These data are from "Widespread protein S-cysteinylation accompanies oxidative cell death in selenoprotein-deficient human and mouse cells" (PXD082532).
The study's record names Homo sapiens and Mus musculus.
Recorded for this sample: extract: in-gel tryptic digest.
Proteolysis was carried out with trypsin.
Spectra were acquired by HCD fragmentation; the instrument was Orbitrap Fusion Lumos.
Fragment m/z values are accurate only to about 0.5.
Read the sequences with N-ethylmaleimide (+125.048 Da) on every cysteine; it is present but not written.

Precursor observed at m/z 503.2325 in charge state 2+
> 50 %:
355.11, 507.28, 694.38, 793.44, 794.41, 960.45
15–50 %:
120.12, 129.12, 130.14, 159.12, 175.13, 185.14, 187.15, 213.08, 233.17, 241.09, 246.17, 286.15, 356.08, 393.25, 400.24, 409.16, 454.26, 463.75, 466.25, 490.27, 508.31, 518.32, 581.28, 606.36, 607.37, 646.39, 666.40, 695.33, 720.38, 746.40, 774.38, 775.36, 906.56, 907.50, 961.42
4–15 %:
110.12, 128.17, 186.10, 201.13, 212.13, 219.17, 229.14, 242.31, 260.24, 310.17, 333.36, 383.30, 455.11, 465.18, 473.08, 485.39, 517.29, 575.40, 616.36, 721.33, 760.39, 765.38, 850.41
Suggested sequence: CGNVNFAR
Estimated probability: 0.99
Mods: only the fixed ones; Formula: C42H64N14O13S; Calculated monoisotopic mass: 1004.4498 Da; Precursor error: +0.6 ppm; Bonds covered: 6 of 7; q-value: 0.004; Order taken from the database: C1-G2
Annotation: y1 at 175.13, y2 at 246.17, y3 at 393.25, y4 at 507.28, y5 at 606.36, y6 at 720.38, b2 at 286.15, b3 at 400.24, y2-NH3 at 229.14, y4-NH3 at 490.27, a1 at 201.13, b6 or y7-NH3 at 760.39, immonium F at 120.12, y4 isotope at 508.31, y5 isotope at 607.37